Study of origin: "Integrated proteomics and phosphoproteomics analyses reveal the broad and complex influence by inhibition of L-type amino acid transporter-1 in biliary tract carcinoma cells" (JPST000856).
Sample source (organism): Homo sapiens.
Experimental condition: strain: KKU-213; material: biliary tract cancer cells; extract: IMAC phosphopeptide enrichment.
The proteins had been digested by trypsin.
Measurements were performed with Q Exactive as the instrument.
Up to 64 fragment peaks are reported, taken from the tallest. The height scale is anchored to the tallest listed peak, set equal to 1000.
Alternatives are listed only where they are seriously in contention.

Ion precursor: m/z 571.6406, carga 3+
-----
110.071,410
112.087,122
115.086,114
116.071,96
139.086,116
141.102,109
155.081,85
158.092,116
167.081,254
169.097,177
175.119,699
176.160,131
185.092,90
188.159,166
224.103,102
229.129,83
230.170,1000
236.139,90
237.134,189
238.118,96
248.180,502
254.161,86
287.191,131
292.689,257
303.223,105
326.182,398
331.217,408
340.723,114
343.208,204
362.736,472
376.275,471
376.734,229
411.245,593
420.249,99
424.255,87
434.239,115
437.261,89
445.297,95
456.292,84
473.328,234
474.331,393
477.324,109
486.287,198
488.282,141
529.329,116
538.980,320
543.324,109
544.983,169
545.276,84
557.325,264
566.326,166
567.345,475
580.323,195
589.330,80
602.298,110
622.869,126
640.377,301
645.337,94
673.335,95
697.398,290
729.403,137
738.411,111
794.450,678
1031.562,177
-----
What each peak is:
y1 +R 175.12
y3 +PA 343.21
y4 +L 456.29
y5 +S 543.32
y6 +P 640.38
y7 +G 697.40
y8 +P 794.45
b1 +(tmt)-T 331.22
b3^2+ +PR 292.69
b5^2+ +PA 376.73
y1-NH3 158.09
y2-NH3 229.13
y3-NH3 326.18
y11-H3PO4 1031.56
b3-NH3 567.35
b6-H3PO4^2+ 411.25
b8-H3PO4^2+ 488.28
b10-H3PO4^2+ 580.32
a1 303.22
parent-H3PO4^3+ 538.98
internal-PA-CO 141.10
internal-PG 155.08
internal-PS-H2O 167.08
internal-PA 169.10
internal-PS 185.09
internal-PR 254.16
imm. R-NH3 112.09
cleaved tag 230.17
Sequence: (tmt)-TPRPAS(ph)PGPSLPAR, 0.99
Formula: C69[13C]4H123N21[15N]O23P
Precursor mass error: +1.5 ppm
Intensity explained: 56%
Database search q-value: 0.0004
Neutral mass: 1711.900 Da
Residues whose order the peaks leave open: P2-R3, P4-A5, P12-A13